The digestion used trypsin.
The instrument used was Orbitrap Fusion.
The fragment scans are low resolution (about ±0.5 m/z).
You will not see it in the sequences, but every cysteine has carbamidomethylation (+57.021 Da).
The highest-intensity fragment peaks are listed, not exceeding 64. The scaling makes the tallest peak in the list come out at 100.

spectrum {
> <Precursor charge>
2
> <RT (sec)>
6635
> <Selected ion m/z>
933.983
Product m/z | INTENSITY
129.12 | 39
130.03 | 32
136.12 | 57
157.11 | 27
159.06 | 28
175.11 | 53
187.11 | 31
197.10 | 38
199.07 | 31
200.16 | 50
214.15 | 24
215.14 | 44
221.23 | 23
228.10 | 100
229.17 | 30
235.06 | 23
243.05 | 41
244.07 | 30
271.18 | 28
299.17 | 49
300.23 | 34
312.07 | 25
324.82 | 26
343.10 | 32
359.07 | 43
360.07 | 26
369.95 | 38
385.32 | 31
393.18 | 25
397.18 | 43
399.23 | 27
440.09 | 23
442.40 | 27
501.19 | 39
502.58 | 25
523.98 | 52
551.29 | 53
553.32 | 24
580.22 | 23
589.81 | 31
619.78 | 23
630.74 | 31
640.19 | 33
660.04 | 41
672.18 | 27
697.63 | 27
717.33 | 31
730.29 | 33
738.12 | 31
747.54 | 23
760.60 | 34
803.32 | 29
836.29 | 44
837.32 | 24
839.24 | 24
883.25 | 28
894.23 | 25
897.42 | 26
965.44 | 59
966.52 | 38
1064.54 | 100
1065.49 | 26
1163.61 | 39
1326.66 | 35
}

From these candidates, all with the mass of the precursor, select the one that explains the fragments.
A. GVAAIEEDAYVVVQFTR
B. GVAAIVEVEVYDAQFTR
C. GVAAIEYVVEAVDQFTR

Choose C, GVAAIEYVVEAVDQFTR. Totals of matched b and y ions: 6 for A, 6 for B and 11 for C.

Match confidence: 99%
Fragment annotation: 129.12 -> a2, 136.12 -> imm(Y), 157.11 -> b2, 175.11 -> y1, 200.16 -> a3, 228.10 -> b3, 271.18 -> a4, 299.17 -> b4, 551.29 -> y4, 803.32 -> b8, 836.29 -> y7, 837.32 -> y7 isotope, 965.44 -> y8, 966.52 -> y8 isotope, 1064.54 -> y9, 1065.49 -> y9 isotope, 1163.61 -> y10, 1326.66 -> y11